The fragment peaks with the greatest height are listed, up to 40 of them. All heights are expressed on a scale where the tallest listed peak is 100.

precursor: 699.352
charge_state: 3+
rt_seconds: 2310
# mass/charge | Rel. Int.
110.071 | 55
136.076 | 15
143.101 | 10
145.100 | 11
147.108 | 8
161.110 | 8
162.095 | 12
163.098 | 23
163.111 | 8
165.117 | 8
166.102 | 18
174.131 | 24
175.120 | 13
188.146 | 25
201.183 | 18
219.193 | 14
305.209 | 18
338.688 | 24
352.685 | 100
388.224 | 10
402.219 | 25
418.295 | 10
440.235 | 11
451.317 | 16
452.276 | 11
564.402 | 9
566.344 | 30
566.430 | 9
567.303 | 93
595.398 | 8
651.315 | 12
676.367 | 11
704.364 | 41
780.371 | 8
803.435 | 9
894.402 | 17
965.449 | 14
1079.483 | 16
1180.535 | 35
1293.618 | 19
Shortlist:
  [iTRAQ8plex]-FDHVITNANENYQAR (prob. 0.99)
Modifications: an iTRAQ 8-plex tag on the N-terminus
Calculated monoisotopic mass: 2095.0390 Da
Matched intensity: 62%
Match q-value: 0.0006
Source protein: Complement C1q subcomponent subunit B (C1QB, Q2KIV9)
Protein positions: 136-150
Organism: Bos taurus
Precursor neutral mass: 2095.034 Da
Order taken from the database: N11-A14
Peak assignments: 175.12 y1 | 651.32 y5 | 780.37 y6 | 894.40 y7 | 965.45 y8 | 1079.48 y9 | 1180.54 y10 | 1293.62 y11 | 452.28 b1 | 567.30 b2 | 704.36 b3 | 352.69 b3^2 | 803.44 b4 | 402.22 b4^2 | 676.37 a3 | 110.07 imm. H | 136.08 imm. Y | 305.21 whole tag

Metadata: Sampled organism(s): Bos taurus. The study examines how infection with the liver fluke Fasciola gigantica changes the serum proteome of water buffaloes, in search of diagnostic biomarkers. Infected and mock-infected buffaloes were sampled at 3, 42 and 70 days post-infection, and pooled serum samples were compared by iTRAQ 8-plex labelling. Selected proteins were then validated by PRM. Experimental condition: material: serum; extract: abundant protein depletion (ProteoMiner), tryptic peptides. The proteins were cleaved with trypsin. Fragmentation by HCD; spectra measured on LTQ Orbitrap.